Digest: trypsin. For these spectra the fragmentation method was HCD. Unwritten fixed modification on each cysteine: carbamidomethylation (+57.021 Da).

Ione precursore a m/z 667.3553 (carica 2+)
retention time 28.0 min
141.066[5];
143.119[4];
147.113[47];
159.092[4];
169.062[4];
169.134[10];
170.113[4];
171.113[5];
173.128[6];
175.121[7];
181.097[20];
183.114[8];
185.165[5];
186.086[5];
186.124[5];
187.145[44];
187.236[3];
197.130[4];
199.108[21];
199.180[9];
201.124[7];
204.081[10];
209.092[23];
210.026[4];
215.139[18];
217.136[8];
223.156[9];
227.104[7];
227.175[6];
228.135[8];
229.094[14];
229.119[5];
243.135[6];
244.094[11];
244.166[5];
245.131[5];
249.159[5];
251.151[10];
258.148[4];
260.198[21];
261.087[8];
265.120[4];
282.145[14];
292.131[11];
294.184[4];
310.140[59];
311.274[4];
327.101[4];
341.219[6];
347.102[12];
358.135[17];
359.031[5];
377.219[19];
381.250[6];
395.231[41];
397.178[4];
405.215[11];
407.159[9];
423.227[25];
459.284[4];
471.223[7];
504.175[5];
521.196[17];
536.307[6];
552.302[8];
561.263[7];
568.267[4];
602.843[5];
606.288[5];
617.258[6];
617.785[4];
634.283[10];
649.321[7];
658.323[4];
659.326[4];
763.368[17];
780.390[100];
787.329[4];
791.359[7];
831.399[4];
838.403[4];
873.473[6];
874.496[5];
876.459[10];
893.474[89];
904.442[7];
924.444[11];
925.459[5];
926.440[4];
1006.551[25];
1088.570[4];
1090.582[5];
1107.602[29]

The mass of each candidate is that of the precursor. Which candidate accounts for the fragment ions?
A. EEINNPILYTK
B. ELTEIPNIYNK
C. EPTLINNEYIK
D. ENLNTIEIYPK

It is C, EPTLINNEYIK. The b and y ion matches total 2 for A, 3 for B, 9 for C and 5 for D.

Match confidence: 99%
Identified fragments: 147.113 [y1]; 187.145 [int(TL-CO)]; 197.130 [int(TL-H2O)]; 199.108 [a2]; 199.180 [int(LI-CO)]; 209.092 [b2-H2O]; 215.139 [int(TL)]; 227.104 [b2]; 227.175 [int(LI)]; 228.135 [int(IN)]; 229.094 [int(NN)]; 244.094 [int(NE)]; 260.198 [y2]; 310.140 [b3-H2O]; 341.219 [int(LIN)]; 358.135 [int(NNE)]; 407.159 [int(NEY)]; 423.227 [b4-H2O]; 471.223 [int(INNE)]; 536.307 [b5-H2O]; 552.302 [y4]; 602.843 [y10++]; 649.321 [y5-NH3]; 763.368 [y6-NH3]; 780.390 [y6]; 876.459 [y7-NH3]; 893.474 [y7]; 1006.551 [y8]; 1090.582 [y9-NH3]; 1107.602 [y9]